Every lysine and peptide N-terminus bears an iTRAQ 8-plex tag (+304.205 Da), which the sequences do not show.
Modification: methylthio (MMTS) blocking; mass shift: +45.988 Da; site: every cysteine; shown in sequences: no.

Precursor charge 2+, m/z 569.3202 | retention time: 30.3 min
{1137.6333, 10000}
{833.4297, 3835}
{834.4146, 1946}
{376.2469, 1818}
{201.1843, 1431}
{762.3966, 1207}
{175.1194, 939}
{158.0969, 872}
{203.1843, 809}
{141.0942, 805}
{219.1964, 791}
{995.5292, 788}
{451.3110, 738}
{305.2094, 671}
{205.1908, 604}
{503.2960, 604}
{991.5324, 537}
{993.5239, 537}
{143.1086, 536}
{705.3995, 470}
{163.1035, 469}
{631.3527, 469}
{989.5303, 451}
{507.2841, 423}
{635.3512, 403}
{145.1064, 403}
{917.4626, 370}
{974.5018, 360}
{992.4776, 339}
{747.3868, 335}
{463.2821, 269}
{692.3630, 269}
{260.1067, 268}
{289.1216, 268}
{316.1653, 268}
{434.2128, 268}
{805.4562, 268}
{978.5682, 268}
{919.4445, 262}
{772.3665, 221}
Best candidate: AMQGLTGR - confident
Mass error: -1.8 ppm | Share of listed intensity explained: 46% | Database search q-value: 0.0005 | From protein: Splicing factor U2AF 65 kDa subunit (U2AF2, P26368) | Protein positions: 445-452 | Protein's organism: Homo sapiens | Observed mass: 1136.626 Da
Interpreted peaks:
| m/z | ion |
|---|---|
| 175.1194 | y1 |
| 316.1653 | y3-NH3 |
| 376.2469 | b1 |
| 503.2960 | y5 |
| 507.2841 | b2 |
| 631.3527 | y6 |
| 635.3512 | b3 |
| 692.3630 | b4 |
| 762.3966 | y7 |
| 805.4562 | b5 |
| 1137.6333 | precursor |

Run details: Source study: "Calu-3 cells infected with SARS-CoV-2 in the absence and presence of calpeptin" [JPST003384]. Species: Homo sapiens. Sample details: strain: Calu-3; material: cells. The protease here was trypsin. Mass spectrometer used: TripleTOF 5600.